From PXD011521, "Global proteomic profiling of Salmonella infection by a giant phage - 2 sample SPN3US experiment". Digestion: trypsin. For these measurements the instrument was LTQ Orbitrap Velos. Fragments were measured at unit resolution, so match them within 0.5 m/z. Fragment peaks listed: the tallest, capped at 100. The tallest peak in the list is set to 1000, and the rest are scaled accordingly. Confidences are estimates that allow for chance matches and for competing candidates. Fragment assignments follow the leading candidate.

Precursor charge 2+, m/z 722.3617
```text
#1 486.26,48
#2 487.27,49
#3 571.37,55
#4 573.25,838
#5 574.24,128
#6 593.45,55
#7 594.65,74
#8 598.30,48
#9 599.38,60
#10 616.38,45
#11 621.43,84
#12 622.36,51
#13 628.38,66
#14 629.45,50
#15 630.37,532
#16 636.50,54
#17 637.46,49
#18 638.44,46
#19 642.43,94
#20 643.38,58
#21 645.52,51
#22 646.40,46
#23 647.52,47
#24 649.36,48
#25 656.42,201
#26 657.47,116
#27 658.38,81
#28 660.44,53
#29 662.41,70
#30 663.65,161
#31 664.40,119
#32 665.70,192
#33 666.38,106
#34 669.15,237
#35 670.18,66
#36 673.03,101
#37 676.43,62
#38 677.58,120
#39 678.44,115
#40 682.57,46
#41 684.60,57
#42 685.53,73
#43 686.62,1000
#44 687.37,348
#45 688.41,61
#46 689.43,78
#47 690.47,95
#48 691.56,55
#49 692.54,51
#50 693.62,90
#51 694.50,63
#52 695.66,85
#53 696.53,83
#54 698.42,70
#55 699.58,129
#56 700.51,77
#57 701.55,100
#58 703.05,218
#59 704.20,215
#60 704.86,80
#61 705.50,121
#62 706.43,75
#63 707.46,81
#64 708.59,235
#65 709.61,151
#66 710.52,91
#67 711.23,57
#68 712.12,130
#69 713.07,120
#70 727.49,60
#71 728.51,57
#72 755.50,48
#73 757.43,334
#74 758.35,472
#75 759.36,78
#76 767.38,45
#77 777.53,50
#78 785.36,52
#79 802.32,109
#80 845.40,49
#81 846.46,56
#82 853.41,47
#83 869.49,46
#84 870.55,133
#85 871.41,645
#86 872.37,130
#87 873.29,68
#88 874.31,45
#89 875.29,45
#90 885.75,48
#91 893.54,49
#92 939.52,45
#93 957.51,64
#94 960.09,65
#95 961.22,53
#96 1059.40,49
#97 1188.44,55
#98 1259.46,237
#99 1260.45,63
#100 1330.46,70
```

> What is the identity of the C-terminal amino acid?
It is lysine (K).

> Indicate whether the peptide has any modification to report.
Yes, the peptide has cyclisation to pyroglutamate on the N-terminus.

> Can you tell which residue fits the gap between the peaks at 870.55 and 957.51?
Delta = 86.96; match: serine (S) (residue mass 87.03).

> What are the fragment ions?
y5 573.25
y6 686.62
y7 757.43
y8 870.55
y9 957.51
b4 487.27
b5 574.24
b6 687.37
b7 758.35
b8 871.41
y9-H2O 939.52
b6 isotope 688.41
b7 isotope 759.36
b8 isotope 872.37

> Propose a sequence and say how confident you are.
(-17.03)-QFIDSLALPEAEK, highly likely, 90%

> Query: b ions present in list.
b4, b5, b6, b7 and b8.

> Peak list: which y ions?
y5, y6, y7, y8 and y9.

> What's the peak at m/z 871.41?
Ion b8 is the peak at m/z 871.41: the first 8 residues (QFIDSLAL), charge 1+.